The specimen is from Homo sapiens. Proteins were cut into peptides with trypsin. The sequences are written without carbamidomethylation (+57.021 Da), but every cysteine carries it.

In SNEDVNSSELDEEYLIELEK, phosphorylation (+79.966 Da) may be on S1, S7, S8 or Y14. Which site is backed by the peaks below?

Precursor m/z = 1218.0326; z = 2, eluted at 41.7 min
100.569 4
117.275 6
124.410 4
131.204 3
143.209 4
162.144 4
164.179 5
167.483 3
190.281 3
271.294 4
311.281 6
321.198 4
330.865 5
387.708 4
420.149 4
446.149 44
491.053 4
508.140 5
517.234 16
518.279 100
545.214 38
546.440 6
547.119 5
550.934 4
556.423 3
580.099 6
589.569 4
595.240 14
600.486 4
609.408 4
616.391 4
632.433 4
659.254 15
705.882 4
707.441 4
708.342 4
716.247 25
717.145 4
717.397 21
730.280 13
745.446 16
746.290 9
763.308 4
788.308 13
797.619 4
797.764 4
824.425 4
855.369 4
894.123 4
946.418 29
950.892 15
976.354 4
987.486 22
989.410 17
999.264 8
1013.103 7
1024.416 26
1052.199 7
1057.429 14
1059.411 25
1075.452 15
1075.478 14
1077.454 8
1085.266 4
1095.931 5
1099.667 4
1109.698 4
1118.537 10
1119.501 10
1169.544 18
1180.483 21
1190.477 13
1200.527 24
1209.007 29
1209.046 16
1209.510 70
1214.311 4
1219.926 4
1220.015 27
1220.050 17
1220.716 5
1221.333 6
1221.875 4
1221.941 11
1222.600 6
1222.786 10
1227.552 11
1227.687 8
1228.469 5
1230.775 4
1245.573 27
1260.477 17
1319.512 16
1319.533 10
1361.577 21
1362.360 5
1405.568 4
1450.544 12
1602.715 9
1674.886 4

There is a fit between y7+ at 987.486, b10+ at 1075.452 and y9+ at 1245.573 and Y14, and none between y7+ at 987.486, b10+ at 1075.452 and y9+ at 1245.573 and S8. Judged by y7+ at 987.486, b10+ at 1075.452 and y9+ at 1245.573, the fit is to Y14 and not to S7. With the modification on Y14 there is a fit to b4+ at 446.149, b5+ at 545.214 and y9+ at 1245.573; with it on S1 there is not. With the modification at Y14, the peptide reads SNEDVNSSELDEEY(+79.97)LIELEK.

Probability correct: 90%
Matched peaks:
* 446.149 = b4+
* 518.279 = y4+
* 545.214 = b5+
* 659.254 = b6+
* 746.290 = b7+
* 987.486 = y7+
* 1057.429 = b10-H2O+
* 1075.452 = b10+
* 1190.477 = b11+
* 1209.007 = prec-H2O++
* 1209.510 = prec-NH3++
* 1227.552 = y9-H2O+
* 1245.573 = y9+
* 1319.533 = b12+
* 1602.715 = y12+